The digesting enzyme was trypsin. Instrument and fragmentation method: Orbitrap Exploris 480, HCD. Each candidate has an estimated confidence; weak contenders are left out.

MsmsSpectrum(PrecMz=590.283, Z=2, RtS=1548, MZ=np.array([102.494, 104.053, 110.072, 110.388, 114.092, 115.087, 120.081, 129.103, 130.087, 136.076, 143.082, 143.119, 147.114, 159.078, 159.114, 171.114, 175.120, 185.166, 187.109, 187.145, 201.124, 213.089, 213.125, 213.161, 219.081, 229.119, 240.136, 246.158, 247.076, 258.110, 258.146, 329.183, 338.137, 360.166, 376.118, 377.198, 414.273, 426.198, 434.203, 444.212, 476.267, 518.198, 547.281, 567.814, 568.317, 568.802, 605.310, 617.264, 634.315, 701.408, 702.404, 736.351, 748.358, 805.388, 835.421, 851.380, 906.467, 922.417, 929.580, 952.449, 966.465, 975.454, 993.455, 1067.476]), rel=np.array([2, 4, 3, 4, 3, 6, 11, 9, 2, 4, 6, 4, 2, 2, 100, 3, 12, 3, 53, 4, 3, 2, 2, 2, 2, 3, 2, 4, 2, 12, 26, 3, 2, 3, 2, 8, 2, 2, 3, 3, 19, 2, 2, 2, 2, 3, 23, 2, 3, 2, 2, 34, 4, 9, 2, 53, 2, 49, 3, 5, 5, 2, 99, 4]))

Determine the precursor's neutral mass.
The value is 1178.551 Da, the product of (m/z − 1.00728) and 2.

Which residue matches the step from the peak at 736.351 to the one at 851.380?
A residue mass of 115.027, that of aspartate (D), matches the observed gap of 115.029.

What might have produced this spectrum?
1) SVAADMEVMAR [near certain, 99%]

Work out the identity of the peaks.
175.120 = y1 +R | 246.158 = y2 +A | 377.198 = y3 +M | 476.267 = y4 +V | 605.310 = y5 +E | 736.351 = y6 +M | 851.380 = y7 +D | 426.198 = y7 2+ | 922.417 = y8 +A | 993.455 = y9 +A | 187.109 = b2 +SV | 258.146 = b3 +A | 329.183 = b4 +A | 444.212 = b5 +D | 240.136 = b3-H2O | 159.114 = a2 | 115.087 = internal AA-CO | 143.082 = internal AA | 143.119 = internal VA-CO | 171.114 = internal VA | 201.124 = internal EV-CO | 219.081 = internal DM-CO | 229.119 = internal EV | 247.076 = internal DM | 258.110 = internal AAD | 376.118 = internal DME | 104.053 = immonium M